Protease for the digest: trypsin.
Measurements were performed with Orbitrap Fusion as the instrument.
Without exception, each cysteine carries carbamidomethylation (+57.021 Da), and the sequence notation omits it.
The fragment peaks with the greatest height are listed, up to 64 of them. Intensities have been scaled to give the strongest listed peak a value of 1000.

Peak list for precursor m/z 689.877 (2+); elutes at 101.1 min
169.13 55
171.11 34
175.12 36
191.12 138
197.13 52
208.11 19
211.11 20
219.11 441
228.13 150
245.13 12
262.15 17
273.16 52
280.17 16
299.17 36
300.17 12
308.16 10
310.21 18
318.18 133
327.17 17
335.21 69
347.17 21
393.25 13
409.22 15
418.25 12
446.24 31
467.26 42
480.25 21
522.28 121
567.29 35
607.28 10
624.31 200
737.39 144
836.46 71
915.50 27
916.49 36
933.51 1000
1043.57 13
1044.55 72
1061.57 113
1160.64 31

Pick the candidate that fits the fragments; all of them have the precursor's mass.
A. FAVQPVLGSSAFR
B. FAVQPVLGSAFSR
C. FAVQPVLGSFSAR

(B)
Totals of matched b and y ions: 13 for A, 15 for B and 13 for C.

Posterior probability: 99%
Peak assignments:
- 169.13: internal PV-CO
- 171.11: internal AV
- 175.12: y1
- 191.12: a2
- 197.13: internal PV
- 219.11: b2
- 228.13: internal VQ
- 245.13: y2-NH3
- 262.15: y2
- 299.17: internal AVQ
- 300.17: b3-H2O
- 310.21: internal PVL
- 318.18: b3
- 409.22: y3
- 418.25: a4
- 446.24: b4
- 467.26: y9++
- 480.25: y4
- 522.28: y10-H2O++
- 567.29: y5
- 607.28: y6-NH3
- 624.31: y6
- 737.39: y7
- 836.46: y8
- 915.50: y9-H2O
- 916.49: y9-NH3
- 933.51: y9
- 1043.57: y10-H2O
- 1044.55: y10-NH3
- 1061.57: y10
- 1160.64: y11